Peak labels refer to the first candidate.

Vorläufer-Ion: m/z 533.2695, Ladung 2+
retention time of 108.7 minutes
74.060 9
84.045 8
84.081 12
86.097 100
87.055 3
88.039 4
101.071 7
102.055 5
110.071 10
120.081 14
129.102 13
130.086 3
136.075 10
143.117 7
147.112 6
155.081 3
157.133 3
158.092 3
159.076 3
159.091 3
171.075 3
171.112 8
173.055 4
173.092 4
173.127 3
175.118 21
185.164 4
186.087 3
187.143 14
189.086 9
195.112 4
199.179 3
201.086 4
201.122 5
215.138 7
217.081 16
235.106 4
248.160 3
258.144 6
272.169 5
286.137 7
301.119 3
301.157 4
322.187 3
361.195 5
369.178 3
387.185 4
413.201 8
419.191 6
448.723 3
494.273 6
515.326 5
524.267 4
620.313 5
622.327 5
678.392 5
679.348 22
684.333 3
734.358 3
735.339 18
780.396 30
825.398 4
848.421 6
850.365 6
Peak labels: 175.118: y1 +R, 322.187: y2 +F, 494.273: y4 +AT, 622.327: y5 +Q, 679.348: y6 +G, 780.396: y7 +T, 173.055: b2 +DG, 286.137: b3 +L, 387.185: b4 +T, 158.092: y1-NH3, 369.178: b4-H2O, 88.039: a1, 258.144: a3, 524.267: precursor-H2O++, 143.117: internal-GL-CO, 155.081: internal-AT-H2O, 159.076: internal-TG, 171.112: internal-GL, 173.092: internal-AT, 186.087: internal-GQ, 187.143: internal-LT-CO, 215.138: internal-LT, 74.060: T immonium, 84.045: Q-NH3 immonium, 86.097: L/I immonium, 101.071: Q immonium, 120.081: F immonium
Sequences that fit:
1. DGLTGQATFR, probability 99%
Modifications: none
Molecular formula: C45H72N14O16
Theoretical neutral mass: 1064.5251 Da
Matched intensity: 59%
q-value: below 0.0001
Stretches of unproven order: D1-G2, A7-T8

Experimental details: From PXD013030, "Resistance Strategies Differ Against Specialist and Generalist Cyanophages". Conditions of this sample: organism: Synechococcus; treatment: cyanophage infection. The protease here was trypsin. The instrument was Q Exactive, and the fragmentation method was HCD.